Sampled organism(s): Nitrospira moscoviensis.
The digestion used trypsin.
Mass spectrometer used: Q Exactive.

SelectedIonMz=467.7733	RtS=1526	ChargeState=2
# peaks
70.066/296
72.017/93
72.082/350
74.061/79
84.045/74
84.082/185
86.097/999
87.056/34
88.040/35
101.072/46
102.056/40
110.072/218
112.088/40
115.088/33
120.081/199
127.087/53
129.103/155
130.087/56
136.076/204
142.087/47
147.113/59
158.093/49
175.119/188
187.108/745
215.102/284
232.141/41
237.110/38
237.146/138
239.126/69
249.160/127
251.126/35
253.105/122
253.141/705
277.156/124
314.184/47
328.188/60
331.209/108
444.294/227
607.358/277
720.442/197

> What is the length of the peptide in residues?
Residues: 8.

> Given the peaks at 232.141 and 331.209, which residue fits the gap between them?
The peaks are 99.068 apart, matching valine (V) with residue mass 99.068.

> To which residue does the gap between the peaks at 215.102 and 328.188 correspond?
They sit 113.086 apart, and that matches leucine or isoleucine (L/I) (residue mass 113.084).

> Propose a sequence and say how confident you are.
DVLYIVGR [99%]

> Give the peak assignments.
m/z 72.082: imm V
m/z 86.097: imm L/I
m/z 88.040: a1
m/z 112.088: imm R-NH3
m/z 136.076: imm Y
m/z 158.093: y1-NH3
m/z 175.119: y1
m/z 187.108: a2
m/z 215.102: b2
m/z 232.141: y2
m/z 249.160: internal LY-CO
m/z 277.156: internal LY
m/z 314.184: y3-NH3
m/z 328.188: b3
m/z 331.209: y3
m/z 444.294: y4
m/z 607.358: y5
m/z 720.442: y6

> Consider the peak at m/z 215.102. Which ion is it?
m/z 215.102 is labelled b2, which refers to the first 2 residues (DV), charge 1+.

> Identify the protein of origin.
Sortilin N-terminal domain-containing protein (NITMOv2_0612, A0A0K2G7W5), residues 264 to 271.